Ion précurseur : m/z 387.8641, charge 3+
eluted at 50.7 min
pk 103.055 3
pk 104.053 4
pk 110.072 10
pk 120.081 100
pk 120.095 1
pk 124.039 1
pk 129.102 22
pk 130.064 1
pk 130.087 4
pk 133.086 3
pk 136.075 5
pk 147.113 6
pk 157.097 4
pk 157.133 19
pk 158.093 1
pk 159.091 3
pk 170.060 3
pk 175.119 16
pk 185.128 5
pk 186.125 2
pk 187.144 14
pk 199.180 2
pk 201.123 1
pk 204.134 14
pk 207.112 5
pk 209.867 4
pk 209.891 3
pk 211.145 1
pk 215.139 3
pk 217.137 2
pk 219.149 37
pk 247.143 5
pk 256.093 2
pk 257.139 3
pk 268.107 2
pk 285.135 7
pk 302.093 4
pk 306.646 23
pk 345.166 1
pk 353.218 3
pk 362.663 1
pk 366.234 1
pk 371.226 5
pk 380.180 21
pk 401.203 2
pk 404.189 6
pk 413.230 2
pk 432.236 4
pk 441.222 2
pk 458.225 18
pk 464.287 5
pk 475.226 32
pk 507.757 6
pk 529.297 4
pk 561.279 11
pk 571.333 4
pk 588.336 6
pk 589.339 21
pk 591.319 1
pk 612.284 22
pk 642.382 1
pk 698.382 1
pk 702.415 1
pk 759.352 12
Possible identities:
1) FVGVFHANDR (prob. 0.99)
Mods: none; Molecular formula: C53H76N16O14; Theoretical neutral mass: 1160.5727 Da; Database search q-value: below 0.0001; From protein: Ribonuclease R (rnr, A0A3S6QMY6); Taxon: Liquorilactobacillus hordei; Stretches of unproven order: G3-V4, N8-D9
Assigned peaks:
pk 103.055 3 <?>
pk 104.053 4 <?>
pk 110.072 10 <Imm-H>
pk 120.081 100 <Imm-F>
pk 120.095 1 <?>
pk 124.039 1 <?>
pk 129.102 22 <internal VG-CO>
pk 130.064 1 <?>
pk 130.087 4 <?>
pk 133.086 3 <?>
pk 136.075 5 <?>
pk 147.113 6 <?>
pk 157.097 4 <internal VG>
pk 157.133 19 <?>
pk 158.093 1 <y1-NH3>
pk 159.091 3 <?>
pk 170.060 3 <?>
pk 175.119 16 <y1>
pk 185.128 5 <?>
pk 186.125 2 <?>
pk 187.144 14 <?>
pk 199.180 2 <?>
pk 201.123 1 <?>
pk 204.134 14 <?>
pk 207.112 5 <?>
pk 209.867 4 <?>
pk 209.891 3 <?>
pk 211.145 1 <?>
pk 215.139 3 <?>
pk 217.137 2 <?>
pk 219.149 37 <a2>
pk 247.143 5 <b2>
pk 256.093 2 <?>
pk 257.139 3 <internal FH-CO>
pk 268.107 2 <?>
pk 285.135 7 <internal FH>
pk 302.093 4 <?>
pk 306.646 23 <y5++>
pk 345.166 1 <?>
pk 353.218 3 <?>
pk 362.663 1 <?>
pk 366.234 1 <?>
pk 371.226 5 <?>
pk 380.180 21 <y6++>
pk 401.203 2 <?>
pk 404.189 6 <y3>
pk 413.230 2 <?>
pk 432.236 4 <?>
pk 441.222 2 <internal GVFH>
pk 458.225 18 <y8++>
pk 464.287 5 <?>
pk 475.226 32 <y4>
pk 507.757 6 <y9++>
pk 529.297 4 <?>
pk 561.279 11 <?>
pk 571.333 4 <?>
pk 588.336 6 <?>
pk 589.339 21 <?>
pk 591.319 1 <?>
pk 612.284 22 <y5>
pk 642.382 1 <?>
pk 698.382 1 <?>
pk 702.415 1 <?>
pk 759.352 12 <y6>

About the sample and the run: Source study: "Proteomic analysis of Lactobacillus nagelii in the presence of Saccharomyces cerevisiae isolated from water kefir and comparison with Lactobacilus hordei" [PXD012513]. Cultures TCA-precipitated, acetone washed, urea lysis with glass-bead disruption, DTT reduction, chloroacetamide alkylation, trypsin digestion, C18 desalting; nanoLC C18 120 min gradient on Q Exactive HF, data-dependent HCD, label-free. Sample details: organism: Liquorilactobacillus hordei; strain: TMW 1.1822; material: whole culture cells; treatment: none (single culture); time: 10 hour; medium: water kefir medium. Enzymatic digestion was performed using trypsin. Instrument: Q Exactive HF; fragmentation: HCD.